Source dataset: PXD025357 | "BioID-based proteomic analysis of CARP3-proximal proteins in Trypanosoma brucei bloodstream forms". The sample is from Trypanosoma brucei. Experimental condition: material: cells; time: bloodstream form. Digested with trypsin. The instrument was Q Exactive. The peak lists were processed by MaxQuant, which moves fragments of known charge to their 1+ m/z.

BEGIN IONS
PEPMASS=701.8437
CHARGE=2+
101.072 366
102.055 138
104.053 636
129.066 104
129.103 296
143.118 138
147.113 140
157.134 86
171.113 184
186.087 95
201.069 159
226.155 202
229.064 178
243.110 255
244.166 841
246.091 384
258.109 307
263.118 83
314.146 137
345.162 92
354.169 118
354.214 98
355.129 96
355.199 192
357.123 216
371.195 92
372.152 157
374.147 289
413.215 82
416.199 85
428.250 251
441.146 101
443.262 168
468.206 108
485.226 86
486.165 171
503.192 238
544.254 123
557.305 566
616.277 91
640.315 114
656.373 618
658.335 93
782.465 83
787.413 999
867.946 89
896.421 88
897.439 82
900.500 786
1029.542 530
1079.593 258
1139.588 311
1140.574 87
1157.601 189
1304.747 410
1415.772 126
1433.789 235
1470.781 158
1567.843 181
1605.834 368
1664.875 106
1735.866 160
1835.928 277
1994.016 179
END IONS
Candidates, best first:
1. MNQELMVNAQPK | 0.99
Modified residues: none; Chemical formula: C58H99N17O19S2; Precursor mass error: -1.1 ppm; Share of listed intensity explained: 68%; Backbone bonds with an ion: 9 of 11; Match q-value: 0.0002; Protein: Paraflagellar rod component (Tb10.6k15.0810, Q38A18); Position in protein: 757-768; Protein's organism: Trypanosoma brucei; Precursor neutral mass: 1401.673 Da; Order not shown by the fragments: M1-N2, A9-Q10
Peak assignments: Imm-Q 101.072 | Imm-E 102.055 | Imm-M 104.053 | y1-H2O 129.103 | y1 147.113 | internal NA 186.087 | y2-H2O 226.155 | b2-NH3 229.064 | internal NQ 243.110 | y2 244.166 | b2 246.091 | internal QE 258.109 | internal NAQ 314.146 | internal MVN 345.162 | y3-H2O 354.214 | y3-NH3 355.199 | b3-NH3 357.123 | internal QEL 371.195 | internal NQE 372.152 | b3 374.147 | internal VNAQ 413.215 | internal MVNA 416.199 | y4 443.262 | b4-NH3 486.165 | b4 503.192 | y5 557.305 | b5 616.277 | y6 656.373 | y7 787.413 | y8 900.500 | y9 1029.542 | y10-H2O 1139.588 | y10-NH3 1140.574 | y10 1157.601